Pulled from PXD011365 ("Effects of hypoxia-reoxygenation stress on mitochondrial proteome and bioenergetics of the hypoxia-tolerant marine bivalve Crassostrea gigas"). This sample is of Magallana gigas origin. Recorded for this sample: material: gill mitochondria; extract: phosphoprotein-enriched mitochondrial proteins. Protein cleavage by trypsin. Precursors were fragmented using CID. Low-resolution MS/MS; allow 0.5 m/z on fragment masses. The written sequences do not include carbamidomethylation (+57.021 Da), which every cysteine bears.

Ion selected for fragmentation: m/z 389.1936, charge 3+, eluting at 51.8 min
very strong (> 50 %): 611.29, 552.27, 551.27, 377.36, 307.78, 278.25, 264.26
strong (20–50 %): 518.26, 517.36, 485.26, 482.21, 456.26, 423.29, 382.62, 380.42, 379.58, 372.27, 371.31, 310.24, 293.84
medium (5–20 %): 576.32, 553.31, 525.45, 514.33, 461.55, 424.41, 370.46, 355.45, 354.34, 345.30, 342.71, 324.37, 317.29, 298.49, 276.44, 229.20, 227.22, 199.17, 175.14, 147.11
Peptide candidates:
#1 ANSVLEEEFK: probable
Modifications: none; Precursor error: -6.3 ppm; Explained intensity: 25%; Bonds covered: 4 of 9; Neutral mass: 1164.559 Da; Residues whose order the peaks leave open: A1-L5, E8-F9
Fragment annotation: 147.11: y1; 307.78: b6++; 372.27: b4 or b7++; 423.29: y3; 485.26: b5; 552.27: y4; 553.31: y4 isotope